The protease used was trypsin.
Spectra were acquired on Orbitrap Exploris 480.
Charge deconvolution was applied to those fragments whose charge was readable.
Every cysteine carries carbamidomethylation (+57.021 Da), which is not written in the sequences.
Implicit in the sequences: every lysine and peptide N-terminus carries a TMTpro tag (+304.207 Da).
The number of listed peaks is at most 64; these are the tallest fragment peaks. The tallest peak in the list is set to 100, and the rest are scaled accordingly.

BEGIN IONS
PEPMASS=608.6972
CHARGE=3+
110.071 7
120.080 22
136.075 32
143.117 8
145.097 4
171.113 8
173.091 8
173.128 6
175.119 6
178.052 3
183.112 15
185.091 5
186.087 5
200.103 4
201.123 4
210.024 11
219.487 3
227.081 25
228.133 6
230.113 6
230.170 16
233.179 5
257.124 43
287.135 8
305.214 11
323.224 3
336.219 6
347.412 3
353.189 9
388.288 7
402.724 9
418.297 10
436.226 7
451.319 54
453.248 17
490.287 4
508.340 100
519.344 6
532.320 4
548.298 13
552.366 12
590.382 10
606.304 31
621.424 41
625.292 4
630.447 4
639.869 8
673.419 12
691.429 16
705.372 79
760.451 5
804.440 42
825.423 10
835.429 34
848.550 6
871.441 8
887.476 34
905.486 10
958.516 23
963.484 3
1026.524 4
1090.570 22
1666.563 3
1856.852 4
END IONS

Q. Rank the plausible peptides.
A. GDEVVTAGGILGK [99%]

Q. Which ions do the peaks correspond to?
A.
ion	m/z
y1	451.319
y2	508.340
y3	621.424
y6	848.550
b3	606.304
b4	705.372
b5	804.440
b6	905.486
b9	1090.570
b6-H2O	887.476
b7-H2O	958.516
internal-GI-CO	143.117
internal-TA-CO	145.097
internal-GI	171.113
internal-TA	173.091
internal-VT-CO	173.128
internal-VT-H2O	183.112
internal-AGG	186.087
internal-VT	201.123
internal-GGI	228.133
internal-TAG	230.113
internal-TAGG	287.135
whole tag	305.214

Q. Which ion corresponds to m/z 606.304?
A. The identity of the m/z 606.304 peak is b3: the first 3 residues (GDE), charge 1+.

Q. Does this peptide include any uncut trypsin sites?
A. It has none.

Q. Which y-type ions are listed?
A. y1, y2, y3 and y6.

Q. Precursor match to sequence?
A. The calculated m/z equals 608.6956; accordingly, the error equals +2.6 ppm.